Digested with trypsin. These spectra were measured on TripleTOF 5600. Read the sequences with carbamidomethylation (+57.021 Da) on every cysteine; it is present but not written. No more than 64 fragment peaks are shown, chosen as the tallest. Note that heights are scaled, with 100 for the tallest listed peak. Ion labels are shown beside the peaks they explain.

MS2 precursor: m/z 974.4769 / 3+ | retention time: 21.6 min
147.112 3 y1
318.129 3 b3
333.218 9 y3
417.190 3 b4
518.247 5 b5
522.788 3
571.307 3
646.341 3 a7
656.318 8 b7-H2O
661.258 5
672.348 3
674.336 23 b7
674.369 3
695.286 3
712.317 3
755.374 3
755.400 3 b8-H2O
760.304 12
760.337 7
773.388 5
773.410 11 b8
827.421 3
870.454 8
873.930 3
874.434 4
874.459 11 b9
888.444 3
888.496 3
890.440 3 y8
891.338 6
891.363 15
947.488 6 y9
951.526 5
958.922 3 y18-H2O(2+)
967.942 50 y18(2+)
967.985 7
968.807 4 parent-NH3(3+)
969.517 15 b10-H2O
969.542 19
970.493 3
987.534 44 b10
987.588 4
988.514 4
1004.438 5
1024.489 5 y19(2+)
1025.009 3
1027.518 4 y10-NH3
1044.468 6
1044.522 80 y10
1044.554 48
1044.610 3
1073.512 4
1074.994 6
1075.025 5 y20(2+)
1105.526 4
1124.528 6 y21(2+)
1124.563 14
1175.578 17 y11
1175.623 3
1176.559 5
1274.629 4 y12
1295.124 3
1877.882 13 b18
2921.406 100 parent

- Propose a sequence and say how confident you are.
  TTDVTGVVTLPEGTEM[Oxidation]VMPGDNTNISVK
Posterior probability: 99%

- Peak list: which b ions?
  b3, b4, b5, b7, b8, b9, b10 and b18.

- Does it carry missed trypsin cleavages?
  None were missed.

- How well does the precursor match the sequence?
  Referenced to the computed m/z of 974.4755, the error is +1.5 ppm.